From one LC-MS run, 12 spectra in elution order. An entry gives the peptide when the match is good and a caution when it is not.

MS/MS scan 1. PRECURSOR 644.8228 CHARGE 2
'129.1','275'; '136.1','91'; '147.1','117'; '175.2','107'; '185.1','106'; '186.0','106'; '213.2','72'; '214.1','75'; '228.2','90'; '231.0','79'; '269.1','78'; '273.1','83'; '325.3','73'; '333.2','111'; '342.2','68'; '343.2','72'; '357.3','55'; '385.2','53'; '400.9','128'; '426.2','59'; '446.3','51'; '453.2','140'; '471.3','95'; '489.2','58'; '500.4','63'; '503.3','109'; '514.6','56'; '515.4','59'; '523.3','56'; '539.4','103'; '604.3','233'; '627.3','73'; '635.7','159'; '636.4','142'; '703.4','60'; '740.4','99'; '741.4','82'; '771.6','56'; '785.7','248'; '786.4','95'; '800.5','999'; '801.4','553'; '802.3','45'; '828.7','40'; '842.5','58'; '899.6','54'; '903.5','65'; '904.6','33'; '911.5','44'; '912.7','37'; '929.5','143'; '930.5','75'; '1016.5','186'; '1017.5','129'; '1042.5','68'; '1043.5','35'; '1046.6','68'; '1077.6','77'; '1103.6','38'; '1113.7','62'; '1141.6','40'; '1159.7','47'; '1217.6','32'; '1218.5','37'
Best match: no confident match

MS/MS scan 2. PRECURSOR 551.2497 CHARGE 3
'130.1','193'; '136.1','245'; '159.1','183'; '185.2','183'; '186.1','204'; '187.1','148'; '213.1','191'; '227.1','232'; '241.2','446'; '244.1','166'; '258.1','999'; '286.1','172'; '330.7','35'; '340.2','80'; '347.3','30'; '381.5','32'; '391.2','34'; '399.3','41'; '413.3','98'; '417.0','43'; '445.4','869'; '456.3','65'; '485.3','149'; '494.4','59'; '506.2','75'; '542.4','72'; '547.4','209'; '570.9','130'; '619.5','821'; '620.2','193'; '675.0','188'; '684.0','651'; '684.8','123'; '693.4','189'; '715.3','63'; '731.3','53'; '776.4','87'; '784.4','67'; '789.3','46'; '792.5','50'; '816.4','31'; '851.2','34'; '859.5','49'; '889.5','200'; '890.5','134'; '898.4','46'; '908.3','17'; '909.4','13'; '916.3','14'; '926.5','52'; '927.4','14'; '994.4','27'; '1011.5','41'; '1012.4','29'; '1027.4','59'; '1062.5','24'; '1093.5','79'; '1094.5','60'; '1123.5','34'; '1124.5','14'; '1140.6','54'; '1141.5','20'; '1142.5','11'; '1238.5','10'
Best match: none found

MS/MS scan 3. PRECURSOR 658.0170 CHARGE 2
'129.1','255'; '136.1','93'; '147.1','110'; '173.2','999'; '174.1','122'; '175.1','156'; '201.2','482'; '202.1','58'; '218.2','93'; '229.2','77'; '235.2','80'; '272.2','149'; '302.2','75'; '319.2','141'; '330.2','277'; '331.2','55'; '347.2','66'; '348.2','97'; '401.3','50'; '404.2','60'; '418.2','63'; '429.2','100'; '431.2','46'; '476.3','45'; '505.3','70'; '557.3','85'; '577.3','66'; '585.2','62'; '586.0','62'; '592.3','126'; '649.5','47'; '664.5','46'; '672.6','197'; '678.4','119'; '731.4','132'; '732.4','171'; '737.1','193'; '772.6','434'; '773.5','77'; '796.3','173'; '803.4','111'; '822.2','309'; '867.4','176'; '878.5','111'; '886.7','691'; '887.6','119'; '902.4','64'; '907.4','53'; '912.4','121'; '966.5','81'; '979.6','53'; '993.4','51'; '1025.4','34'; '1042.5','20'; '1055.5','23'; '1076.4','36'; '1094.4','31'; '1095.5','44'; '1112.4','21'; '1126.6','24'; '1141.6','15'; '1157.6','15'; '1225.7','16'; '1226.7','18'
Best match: not identified

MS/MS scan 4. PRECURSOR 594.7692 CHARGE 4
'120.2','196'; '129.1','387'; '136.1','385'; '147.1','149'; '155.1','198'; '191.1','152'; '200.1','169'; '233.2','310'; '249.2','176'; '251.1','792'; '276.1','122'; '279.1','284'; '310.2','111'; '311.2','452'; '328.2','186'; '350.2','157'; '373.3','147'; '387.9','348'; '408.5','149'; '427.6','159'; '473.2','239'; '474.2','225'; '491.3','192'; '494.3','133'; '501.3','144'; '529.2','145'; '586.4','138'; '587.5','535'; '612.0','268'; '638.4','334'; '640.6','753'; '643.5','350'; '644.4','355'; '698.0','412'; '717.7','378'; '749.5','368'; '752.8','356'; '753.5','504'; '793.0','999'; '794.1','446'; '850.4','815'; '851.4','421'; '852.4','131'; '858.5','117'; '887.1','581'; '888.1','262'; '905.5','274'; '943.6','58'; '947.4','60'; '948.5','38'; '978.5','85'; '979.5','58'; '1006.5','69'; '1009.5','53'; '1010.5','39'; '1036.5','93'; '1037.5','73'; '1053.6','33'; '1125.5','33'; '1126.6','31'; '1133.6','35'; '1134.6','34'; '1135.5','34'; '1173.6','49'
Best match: QAQYLGMSCDGPFKPDHYRY
Estimated probability: 0.90
Protein's organism: Homo sapiens
Marked peaks:
'120.2','196' immonium F; '129.1','387' n/a; '136.1','385' immonium Y; '147.1','149' n/a; '155.1','198' n/a; '191.1','152' n/a; '200.1','169' b2; '233.2','310' n/a; '249.2','176' n/a; '251.1','792' y3++; '276.1','122' n/a; '279.1','284' n/a; '310.2','111' b3-H2O; '311.2','452' n/a; '328.2','186' b3; '350.2','157' n/a; '373.3','147' n/a; '387.9','348' n/a; '408.5','149' n/a; '427.6','159' y10+++; '473.2','239' b4-H2O; '474.2','225' n/a; '491.3','192' b4; '494.3','133' n/a; '501.3','144' y3; '529.2','145' y13+++; '586.4','138' b5-H2O; '587.5','535' n/a; '612.0','268' y9++; '638.4','334' y4; '640.6','753' y10++; '643.5','350' n/a; '644.4','355' b6-NH3; '698.0','412' y11++; '717.7','378' n/a; '749.5','368' y12++; '752.8','356' n/a; '753.5','504' y5; '793.0','999' y13++; '794.1','446' n/a; '850.4','815' y6; '851.4','421' y6 13C; '852.4','131' n/a; '858.5','117' y14++; '887.1','581' y15++; '888.1','262' n/a; '905.5','274' n/a; '943.6','58' y16++; '947.4','60' n/a; '948.5','38' n/a; '978.5','85' y7; '979.5','58' y7 13C; '1006.5','69' n/a; '1009.5','53' n/a; '1010.5','39' n/a; '1036.5','93' n/a; '1037.5','73' n/a; '1053.6','33' n/a; '1125.5','33' y8; '1126.6','31' n/a; '1133.6','35' n/a; '1134.6','34' n/a; '1135.5','34' n/a; '1173.6','49' n/a

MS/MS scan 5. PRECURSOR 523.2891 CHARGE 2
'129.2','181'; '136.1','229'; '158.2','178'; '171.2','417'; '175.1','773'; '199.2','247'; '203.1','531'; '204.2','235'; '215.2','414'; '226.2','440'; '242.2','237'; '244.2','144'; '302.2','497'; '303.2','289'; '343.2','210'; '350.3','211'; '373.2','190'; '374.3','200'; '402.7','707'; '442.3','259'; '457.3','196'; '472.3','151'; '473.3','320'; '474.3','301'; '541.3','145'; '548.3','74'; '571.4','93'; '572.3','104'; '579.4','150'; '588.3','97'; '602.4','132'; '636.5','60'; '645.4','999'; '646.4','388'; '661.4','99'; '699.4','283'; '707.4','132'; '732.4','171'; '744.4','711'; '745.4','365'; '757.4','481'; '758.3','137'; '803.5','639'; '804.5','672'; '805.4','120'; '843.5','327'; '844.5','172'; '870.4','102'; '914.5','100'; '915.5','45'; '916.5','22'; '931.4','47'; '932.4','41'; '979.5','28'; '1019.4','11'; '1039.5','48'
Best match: unidentified

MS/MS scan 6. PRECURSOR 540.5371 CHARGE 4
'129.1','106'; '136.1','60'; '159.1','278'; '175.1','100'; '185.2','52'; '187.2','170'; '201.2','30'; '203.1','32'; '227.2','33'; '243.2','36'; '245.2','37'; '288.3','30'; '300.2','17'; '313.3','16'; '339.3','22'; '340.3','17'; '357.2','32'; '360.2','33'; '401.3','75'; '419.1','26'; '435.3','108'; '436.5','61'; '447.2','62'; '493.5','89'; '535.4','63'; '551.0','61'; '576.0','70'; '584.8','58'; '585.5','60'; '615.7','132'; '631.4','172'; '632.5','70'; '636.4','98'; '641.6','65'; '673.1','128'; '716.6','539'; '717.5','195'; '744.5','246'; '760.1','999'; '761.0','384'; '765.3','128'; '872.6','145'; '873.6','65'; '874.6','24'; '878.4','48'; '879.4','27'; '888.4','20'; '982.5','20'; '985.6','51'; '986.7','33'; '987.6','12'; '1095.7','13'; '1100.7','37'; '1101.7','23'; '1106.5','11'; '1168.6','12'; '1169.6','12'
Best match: unidentified

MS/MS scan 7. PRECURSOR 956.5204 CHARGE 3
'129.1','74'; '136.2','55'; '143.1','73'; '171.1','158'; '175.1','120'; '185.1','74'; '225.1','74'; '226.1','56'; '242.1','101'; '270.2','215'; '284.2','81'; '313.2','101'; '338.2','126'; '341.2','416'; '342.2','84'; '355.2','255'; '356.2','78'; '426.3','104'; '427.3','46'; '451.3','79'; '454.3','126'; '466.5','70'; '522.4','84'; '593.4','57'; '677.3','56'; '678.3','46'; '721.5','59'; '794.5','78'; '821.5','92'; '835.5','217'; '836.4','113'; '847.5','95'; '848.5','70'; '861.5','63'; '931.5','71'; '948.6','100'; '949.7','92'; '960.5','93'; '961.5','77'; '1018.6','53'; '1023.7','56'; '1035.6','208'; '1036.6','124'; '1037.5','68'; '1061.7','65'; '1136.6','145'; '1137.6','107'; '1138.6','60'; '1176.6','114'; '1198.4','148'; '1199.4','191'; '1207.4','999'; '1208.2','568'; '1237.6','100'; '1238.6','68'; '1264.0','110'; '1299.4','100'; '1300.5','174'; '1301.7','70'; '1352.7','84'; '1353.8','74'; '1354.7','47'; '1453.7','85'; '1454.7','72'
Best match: no reliable match

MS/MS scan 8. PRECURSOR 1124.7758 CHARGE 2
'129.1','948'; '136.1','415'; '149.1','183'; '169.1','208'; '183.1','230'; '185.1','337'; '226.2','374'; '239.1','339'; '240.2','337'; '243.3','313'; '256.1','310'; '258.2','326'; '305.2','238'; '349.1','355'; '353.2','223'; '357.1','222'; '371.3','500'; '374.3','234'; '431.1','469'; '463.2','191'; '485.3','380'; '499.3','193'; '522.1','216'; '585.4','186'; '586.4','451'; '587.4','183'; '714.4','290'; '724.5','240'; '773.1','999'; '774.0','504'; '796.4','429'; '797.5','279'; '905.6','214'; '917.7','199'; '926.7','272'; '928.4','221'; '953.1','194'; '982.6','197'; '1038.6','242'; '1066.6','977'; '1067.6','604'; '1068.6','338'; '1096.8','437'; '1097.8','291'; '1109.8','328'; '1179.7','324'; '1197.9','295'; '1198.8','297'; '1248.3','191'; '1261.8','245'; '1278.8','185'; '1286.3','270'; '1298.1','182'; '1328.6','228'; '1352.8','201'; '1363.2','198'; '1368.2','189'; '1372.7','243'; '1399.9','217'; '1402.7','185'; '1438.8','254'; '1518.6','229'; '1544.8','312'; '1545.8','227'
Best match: unassigned

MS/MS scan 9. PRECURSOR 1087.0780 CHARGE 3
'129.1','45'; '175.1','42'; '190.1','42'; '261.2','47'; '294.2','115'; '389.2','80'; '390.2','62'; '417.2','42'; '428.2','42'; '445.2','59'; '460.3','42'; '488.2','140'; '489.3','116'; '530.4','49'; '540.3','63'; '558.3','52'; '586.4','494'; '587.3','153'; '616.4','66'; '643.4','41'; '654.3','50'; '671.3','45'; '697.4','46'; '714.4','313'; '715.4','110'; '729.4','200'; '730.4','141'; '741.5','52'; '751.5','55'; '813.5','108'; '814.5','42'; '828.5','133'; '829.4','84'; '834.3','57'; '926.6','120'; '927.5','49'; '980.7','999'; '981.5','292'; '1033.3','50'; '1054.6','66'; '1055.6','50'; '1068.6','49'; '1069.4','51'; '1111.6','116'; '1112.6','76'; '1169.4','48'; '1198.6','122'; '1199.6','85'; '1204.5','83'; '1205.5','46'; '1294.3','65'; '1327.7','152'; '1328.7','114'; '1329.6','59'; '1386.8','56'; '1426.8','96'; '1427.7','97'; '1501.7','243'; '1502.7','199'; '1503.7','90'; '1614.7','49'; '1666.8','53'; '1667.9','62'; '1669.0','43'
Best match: none found

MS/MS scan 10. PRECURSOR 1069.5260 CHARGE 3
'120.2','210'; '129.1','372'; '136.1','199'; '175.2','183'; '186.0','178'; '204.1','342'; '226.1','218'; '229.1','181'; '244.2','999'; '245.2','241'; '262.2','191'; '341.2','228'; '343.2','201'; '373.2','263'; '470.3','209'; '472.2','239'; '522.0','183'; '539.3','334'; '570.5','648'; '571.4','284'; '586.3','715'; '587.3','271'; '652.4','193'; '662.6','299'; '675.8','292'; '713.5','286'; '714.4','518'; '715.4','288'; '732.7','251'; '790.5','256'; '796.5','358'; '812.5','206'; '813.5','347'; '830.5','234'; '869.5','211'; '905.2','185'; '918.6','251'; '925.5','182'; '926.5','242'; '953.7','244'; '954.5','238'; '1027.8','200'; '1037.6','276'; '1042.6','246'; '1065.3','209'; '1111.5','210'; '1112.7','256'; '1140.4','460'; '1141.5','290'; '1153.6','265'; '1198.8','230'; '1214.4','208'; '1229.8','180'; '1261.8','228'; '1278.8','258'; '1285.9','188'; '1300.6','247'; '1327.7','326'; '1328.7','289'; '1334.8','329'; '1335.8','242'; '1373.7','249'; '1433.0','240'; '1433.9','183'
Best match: not identified

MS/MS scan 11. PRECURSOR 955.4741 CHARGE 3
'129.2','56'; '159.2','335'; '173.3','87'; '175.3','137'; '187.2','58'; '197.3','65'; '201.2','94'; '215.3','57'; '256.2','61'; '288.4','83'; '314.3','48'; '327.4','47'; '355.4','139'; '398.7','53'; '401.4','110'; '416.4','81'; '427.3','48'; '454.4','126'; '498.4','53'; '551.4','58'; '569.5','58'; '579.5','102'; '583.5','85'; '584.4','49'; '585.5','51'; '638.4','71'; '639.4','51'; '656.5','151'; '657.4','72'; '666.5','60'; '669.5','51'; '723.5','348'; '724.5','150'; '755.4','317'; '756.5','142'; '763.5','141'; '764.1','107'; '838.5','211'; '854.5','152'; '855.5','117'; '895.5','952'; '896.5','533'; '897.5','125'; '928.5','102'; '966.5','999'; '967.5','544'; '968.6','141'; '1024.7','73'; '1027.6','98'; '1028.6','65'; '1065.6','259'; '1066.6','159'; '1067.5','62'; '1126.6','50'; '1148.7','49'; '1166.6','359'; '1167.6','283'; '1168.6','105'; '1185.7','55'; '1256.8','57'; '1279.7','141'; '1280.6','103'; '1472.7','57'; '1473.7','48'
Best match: no peptide assigned

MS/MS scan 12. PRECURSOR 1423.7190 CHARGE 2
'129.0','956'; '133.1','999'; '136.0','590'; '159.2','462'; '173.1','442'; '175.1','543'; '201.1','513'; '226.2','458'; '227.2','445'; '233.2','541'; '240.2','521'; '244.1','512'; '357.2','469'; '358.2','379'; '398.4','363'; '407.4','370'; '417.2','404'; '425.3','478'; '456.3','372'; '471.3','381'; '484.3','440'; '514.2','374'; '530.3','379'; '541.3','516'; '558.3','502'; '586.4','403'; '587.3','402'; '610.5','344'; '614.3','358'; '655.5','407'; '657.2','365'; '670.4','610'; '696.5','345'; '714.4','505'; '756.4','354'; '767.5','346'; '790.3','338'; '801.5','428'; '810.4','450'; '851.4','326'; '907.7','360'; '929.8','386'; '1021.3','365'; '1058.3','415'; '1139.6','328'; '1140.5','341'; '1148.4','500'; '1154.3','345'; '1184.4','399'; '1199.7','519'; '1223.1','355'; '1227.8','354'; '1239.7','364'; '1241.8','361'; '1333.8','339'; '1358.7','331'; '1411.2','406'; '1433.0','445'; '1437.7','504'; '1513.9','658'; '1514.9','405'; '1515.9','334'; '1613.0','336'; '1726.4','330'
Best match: unknown

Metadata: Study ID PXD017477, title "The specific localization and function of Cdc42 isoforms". The sample originates from Homo sapiens. Sample conditions: strain: HEK; material: cell lysate; extract: GFP-Trap immunoprecipitation, on-bead trypsin/LysC digest; time: 2 days after transfection. The protease here was trypsin. Data were collected with HCD fragmentation on Orbitrap Fusion. Fragment tolerance: 0.5 m/z.